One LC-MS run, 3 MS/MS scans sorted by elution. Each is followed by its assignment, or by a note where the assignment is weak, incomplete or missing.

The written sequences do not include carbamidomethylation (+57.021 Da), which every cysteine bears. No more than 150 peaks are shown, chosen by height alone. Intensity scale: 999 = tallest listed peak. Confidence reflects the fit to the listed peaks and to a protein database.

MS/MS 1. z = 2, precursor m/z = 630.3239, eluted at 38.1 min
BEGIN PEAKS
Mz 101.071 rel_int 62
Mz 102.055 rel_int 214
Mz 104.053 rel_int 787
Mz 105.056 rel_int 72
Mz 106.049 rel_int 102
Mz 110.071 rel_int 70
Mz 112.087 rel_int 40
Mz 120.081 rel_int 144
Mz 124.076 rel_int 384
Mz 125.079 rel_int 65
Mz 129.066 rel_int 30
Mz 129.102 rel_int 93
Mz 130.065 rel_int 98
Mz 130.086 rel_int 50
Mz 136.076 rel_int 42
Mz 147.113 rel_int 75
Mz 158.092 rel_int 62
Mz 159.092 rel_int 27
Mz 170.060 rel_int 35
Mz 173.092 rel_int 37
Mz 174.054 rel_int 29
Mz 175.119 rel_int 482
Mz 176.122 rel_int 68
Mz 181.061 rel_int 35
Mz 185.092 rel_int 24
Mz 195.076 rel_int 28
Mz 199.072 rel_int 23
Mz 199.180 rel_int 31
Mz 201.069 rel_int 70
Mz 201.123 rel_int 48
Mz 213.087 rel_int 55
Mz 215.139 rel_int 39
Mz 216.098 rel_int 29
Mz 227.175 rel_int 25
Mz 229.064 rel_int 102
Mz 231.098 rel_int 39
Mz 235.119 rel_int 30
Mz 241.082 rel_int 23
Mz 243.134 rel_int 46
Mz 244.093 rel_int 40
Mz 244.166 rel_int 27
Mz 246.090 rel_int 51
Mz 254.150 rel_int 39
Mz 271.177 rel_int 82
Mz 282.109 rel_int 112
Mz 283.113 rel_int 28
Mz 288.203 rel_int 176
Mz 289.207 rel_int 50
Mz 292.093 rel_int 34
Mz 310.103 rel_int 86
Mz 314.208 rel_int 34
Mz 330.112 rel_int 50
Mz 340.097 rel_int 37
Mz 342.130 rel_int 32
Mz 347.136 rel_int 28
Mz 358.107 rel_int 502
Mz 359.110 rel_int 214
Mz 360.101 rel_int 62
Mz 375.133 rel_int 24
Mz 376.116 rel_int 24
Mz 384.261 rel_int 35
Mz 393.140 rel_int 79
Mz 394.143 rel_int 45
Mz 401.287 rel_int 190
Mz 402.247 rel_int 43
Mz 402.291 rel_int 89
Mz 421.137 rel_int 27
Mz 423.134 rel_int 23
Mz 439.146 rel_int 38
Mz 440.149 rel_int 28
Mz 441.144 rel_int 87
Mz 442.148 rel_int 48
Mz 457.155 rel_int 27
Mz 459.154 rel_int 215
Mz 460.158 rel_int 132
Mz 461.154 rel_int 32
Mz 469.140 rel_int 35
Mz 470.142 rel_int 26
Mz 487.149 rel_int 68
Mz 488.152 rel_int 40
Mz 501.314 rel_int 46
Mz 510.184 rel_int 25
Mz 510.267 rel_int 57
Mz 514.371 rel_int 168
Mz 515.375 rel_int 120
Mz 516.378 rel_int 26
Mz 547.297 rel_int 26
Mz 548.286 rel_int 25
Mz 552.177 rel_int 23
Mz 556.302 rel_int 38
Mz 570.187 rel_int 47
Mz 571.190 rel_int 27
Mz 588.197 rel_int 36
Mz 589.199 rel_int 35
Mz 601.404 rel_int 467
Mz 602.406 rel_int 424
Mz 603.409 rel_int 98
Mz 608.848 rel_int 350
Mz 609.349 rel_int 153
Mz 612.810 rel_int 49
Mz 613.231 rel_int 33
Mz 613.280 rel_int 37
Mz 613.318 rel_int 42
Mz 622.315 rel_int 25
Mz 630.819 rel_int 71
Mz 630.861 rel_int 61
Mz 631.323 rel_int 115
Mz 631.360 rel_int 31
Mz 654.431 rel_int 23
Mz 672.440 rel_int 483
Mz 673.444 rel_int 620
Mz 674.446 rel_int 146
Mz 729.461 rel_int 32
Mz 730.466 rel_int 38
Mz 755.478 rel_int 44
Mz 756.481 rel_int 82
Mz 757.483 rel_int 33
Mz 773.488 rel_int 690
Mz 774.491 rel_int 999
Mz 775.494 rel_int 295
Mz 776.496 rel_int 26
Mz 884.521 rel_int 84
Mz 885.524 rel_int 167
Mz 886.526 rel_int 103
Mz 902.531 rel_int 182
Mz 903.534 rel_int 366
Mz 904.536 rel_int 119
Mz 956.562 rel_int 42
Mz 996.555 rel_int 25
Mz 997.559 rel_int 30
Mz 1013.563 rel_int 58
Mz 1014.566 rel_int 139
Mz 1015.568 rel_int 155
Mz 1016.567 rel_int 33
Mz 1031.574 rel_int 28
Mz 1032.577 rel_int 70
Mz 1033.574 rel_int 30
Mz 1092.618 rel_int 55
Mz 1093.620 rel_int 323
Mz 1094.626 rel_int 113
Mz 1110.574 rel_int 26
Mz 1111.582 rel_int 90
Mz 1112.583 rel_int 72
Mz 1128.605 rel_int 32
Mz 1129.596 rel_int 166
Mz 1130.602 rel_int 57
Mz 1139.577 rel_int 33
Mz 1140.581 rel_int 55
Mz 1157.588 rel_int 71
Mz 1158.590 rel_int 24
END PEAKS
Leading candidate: MN(-nh3)EETASLLLR - 40%
Annotated peaks: 102.055 is E immonium, 104.053 is M immonium, 105.056 is M immonium isotope, 112.087 is R-NH3 immonium, 158.092 is y1-NH3, 173.092 is int(TA), 175.119 is y1, 176.122 is y1 isotope, 199.180 is int(LL-CO), 201.069 is a2, 201.123 is int(SL), 213.087 is int(ET-H2O), 227.175 is int(LL), 229.064 is b2, 231.098 is int(ET), 271.177 is y2-NH3, 288.203 is y2, 289.207 is y2 isotope, 314.208 is int(SLL), 330.112 is a3, 340.097 is b3-H2O, 358.107 is b3, 359.110 is b3 isotope, 384.261 is y3-NH3, 401.287 is y3, 402.291 is y3 isotope, 457.155 is int(N(-nh3)EET), 459.154 is a4, 460.158 is a4 isotope, 469.140 is b4-H2O, 487.149 is b4, 488.152 is b4 isotope, 514.371 is y4, 515.375 is y4 isotope, 516.378 is y4 2nd isotope, 570.187 is b5-H2O, 571.190 is b5-H2O isotope, 588.197 is b5, 601.404 is y5, 654.431 is y6-H2O, 672.440 is y6, 755.478 is y7-H2O, 773.488 is y7, 884.521 is y8-H2O, 902.531 is y8, 1013.563 is y9-H2O, 1031.574 is y9, 1110.574 is y10-H2O

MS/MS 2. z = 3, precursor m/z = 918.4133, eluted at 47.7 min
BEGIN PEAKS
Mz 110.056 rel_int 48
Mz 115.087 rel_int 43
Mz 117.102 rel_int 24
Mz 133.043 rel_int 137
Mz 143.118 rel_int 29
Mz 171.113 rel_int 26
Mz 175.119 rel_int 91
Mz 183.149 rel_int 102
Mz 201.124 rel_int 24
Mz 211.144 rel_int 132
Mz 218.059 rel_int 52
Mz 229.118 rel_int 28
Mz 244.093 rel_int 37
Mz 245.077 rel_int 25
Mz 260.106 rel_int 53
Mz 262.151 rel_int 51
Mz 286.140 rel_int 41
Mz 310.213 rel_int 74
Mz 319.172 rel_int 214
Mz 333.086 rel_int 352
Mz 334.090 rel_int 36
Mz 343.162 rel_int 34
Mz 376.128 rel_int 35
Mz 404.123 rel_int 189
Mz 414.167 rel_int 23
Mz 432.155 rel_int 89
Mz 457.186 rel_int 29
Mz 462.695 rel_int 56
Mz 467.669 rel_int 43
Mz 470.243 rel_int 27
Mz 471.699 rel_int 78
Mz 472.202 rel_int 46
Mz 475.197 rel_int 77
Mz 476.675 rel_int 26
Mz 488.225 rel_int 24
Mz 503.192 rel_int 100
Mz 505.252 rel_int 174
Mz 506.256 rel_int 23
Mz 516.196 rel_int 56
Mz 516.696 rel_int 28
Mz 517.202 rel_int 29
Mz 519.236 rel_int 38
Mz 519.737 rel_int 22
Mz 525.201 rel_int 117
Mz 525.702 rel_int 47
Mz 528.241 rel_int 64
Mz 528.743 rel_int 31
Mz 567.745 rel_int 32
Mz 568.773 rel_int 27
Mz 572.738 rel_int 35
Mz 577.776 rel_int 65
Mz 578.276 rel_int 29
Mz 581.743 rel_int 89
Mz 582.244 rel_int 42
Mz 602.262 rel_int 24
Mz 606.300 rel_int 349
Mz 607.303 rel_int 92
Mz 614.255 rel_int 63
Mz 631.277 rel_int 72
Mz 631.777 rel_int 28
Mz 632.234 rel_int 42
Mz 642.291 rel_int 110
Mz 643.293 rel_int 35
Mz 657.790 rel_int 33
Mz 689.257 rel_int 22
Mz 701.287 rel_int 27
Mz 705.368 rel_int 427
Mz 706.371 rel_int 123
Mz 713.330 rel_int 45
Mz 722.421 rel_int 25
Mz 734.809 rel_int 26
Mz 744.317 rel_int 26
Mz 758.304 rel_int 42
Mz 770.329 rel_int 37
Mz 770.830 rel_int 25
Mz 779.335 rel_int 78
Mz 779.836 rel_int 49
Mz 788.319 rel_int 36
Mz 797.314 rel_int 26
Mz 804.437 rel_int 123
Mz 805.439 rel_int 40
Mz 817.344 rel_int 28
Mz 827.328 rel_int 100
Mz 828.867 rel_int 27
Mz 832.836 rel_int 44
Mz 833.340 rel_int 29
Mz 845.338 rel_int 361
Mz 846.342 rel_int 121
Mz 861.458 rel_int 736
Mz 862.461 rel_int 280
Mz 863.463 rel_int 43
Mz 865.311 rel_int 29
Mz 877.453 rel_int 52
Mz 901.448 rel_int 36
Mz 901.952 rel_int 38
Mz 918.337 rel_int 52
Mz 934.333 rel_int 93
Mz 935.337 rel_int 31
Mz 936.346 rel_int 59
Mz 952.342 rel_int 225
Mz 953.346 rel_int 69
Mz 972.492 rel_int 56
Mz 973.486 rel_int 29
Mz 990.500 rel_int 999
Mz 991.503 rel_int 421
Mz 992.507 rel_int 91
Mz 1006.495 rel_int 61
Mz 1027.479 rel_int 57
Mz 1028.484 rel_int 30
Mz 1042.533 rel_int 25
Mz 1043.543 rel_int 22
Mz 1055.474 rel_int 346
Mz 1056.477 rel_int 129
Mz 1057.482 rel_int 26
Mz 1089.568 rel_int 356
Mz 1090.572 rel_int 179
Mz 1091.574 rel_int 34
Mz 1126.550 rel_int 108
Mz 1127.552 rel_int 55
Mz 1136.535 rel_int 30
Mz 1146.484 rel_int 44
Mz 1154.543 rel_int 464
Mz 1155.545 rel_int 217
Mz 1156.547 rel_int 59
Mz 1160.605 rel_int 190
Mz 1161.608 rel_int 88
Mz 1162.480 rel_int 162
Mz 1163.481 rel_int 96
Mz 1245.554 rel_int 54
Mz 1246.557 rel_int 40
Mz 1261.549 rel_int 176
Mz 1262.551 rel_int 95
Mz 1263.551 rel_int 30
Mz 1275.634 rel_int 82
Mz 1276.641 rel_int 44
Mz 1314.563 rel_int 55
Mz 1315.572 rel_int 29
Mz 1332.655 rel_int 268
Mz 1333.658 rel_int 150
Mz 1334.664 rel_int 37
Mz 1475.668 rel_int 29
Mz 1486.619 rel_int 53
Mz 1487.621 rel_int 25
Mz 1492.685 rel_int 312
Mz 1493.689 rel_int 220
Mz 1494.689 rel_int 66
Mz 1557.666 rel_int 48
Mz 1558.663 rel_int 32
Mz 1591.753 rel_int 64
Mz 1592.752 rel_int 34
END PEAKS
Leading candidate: no peptide assigned

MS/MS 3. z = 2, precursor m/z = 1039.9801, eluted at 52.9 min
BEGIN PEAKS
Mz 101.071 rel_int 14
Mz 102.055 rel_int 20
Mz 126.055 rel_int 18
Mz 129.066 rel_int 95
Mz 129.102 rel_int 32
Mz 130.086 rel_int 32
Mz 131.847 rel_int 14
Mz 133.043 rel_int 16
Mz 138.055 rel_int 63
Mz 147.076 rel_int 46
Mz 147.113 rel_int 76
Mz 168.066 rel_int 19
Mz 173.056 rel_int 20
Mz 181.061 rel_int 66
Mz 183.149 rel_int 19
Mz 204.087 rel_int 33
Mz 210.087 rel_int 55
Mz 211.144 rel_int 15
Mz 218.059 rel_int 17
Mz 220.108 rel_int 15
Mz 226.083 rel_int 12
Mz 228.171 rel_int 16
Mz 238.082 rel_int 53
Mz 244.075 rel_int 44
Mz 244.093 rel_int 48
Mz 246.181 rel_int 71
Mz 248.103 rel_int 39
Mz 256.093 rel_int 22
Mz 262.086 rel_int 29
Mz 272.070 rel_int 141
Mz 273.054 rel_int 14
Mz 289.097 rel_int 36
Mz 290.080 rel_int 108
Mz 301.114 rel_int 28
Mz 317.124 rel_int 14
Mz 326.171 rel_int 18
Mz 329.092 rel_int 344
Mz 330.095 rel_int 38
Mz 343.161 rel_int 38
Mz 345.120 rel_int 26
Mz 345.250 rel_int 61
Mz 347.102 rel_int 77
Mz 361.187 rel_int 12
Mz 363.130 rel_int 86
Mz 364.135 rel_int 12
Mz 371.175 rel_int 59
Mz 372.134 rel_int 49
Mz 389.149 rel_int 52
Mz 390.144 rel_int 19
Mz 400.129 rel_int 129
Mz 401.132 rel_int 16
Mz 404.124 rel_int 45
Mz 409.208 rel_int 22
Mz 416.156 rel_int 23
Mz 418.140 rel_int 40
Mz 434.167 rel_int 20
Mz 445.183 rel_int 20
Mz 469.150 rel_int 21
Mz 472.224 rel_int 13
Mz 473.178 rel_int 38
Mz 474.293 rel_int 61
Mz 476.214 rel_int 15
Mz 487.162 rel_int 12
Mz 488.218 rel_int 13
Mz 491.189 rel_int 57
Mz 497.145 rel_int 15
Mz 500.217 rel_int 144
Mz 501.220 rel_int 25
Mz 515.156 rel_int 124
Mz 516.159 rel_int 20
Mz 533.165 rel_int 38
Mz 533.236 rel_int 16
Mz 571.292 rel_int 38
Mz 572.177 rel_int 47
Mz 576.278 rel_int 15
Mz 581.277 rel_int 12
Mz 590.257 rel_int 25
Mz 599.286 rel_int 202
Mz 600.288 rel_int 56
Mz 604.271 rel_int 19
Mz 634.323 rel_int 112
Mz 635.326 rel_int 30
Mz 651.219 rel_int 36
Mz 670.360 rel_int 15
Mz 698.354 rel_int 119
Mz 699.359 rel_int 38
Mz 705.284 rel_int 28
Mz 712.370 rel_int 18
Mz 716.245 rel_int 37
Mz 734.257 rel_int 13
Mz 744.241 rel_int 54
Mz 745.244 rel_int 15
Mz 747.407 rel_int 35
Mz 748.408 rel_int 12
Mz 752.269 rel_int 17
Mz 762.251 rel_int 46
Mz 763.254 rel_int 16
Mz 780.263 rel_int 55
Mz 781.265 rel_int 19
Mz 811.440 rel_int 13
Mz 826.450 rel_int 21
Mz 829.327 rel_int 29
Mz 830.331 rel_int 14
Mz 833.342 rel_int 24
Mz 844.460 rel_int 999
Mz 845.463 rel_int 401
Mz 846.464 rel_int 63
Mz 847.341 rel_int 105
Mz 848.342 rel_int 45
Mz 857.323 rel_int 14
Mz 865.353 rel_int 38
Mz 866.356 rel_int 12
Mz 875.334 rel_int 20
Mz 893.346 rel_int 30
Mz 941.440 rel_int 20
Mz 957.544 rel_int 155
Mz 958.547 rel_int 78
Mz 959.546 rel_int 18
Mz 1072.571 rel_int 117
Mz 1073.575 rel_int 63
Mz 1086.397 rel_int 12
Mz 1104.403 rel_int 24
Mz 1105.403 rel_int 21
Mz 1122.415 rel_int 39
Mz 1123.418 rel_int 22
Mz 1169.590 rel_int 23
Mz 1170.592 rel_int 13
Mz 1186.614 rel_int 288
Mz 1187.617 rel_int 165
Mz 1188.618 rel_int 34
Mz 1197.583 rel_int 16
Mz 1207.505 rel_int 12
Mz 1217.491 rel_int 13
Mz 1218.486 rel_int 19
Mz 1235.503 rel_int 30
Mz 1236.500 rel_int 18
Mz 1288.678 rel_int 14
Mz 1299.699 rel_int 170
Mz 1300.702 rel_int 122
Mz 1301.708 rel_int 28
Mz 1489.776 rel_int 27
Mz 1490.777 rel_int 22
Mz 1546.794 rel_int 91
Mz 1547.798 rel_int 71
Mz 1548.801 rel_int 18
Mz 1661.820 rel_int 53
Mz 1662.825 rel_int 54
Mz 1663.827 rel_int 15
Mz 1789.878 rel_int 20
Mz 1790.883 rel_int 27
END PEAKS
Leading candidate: ECGADGW(kyn)INDIPLCEVVK - 90%
PTMs: oxidation to kynurenine on W7; Elemental formula: C88H139N23O31S2; Precursor mass error: +0.4 ppm; Share of listed intensity explained: 83%; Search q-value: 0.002; Order taken from the database: E1-C2
Annotated peaks: 101.071 is int(GA-CO), 102.055 is a1, 129.066 is int(GA), 129.102 is y1-H2O, 130.086 is y1-NH3, 133.043 is C(cam) immonium, 147.113 is y1, 173.056 is int(DG), 183.149 is int(IP-CO), 211.144 is int(IP), 218.059 is int(CG), 220.108 is int(GW(kyn)-CO), 228.171 is y2-H2O, 244.093 is int(GAD), 246.181 is y2, 248.103 is int(GW(kyn)), 262.086 is a2, 272.070 is b2-H2O, 289.097 is int(CGA), 290.080 is b2, 301.114 is int(GADG), 326.171 is int(DIP), 329.092 is b3-H2O, 330.095 is b3-H2O isotope, 343.161 is int(IND), 345.250 is y3, 347.102 is b3, 361.187 is int(GW(kyn)I), 363.130 is int(DGW(kyn)), 364.135 is int(DGW(kyn)) isotope, 371.175 is int(PLC), 389.149 is int(CEV), 390.144 is a4, 400.129 is b4-H2O, 401.132 is b4-H2O isotope, 404.124 is int(CGAD), 418.140 is b4, 434.167 is int(ADGW(kyn)), 474.293 is y4, 476.214 is int(DGW(kyn)I), 488.218 is int(CEVV), 500.217 is int(PLCE), 501.220 is int(PLCE) isotope, 515.156 is b5-H2O, 516.159 is b5-H2O isotope, 533.165 is b5, 533.236 is int(W(kyn)IND), 572.177 is b6-H2O, 599.286 is int(PLCEV), 600.288 is int(PLCEV) isotope, 634.323 is y5, 635.326 is y5 isotope, 698.354 is int(PLCEVV), 699.359 is int(PLCEVV) isotope, 747.407 is y6, 748.408 is y6 isotope, 752.269 is a7, 762.251 is b7-H2O, 763.254 is b7-H2O isotope, 780.263 is b7, 781.265 is b7 isotope, 826.450 is y7-H2O, 844.460 is y7, 845.463 is y7 isotope, 846.464 is y7 2nd isotope, 865.353 is a8, 866.356 is a8 isotope, 875.334 is b8-H2O, 893.346 is b8, 957.544 is y8, 958.547 is y8 isotope, 959.546 is y8 2nd isotope, 1072.571 is y9, 1073.575 is y9 isotope, 1104.403 is b10-H2O, 1105.403 is b10-H2O isotope, 1122.415 is b10, 1123.418 is b10 isotope, 1169.590 is y10-NH3, 1170.592 is y10-NH3 isotope, 1186.614 is y10, 1187.617 is y10 isotope, 1188.618 is y10 2nd isotope, 1207.505 is a11, 1217.491 is b11-H2O, 1218.486 is b11-H2O isotope, 1235.503 is b11, 1236.500 is b11 isotope, 1299.699 is y11, 1300.702 is y11 isotope, 1301.708 is y11 2nd isotope, 1489.776 is y12, 1490.777 is y12 isotope, 1546.794 is y13, 1547.798 is y13 isotope, 1548.801 is y13 2nd isotope, 1661.820 is y14, 1662.825 is y14 isotope, 1663.827 is y14 2nd isotope, 1789.878 is y16, 1790.883 is y16 isotope

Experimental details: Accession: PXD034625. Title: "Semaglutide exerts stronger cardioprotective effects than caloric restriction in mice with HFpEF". The analysed material came from Mus musculus. Proteins from plasma digested with trypsin, peptides fractionated offline (Dionex Ultimate 3000), separated by Easy-nLC 1200 and measured on Orbitrap Exploris 480 or Q Exactive HF; DDA library runs, DIA for samples. Experimental condition: material: blood plasma. The proteins had been digested by trypsin. Precursor fragmentation: HCD.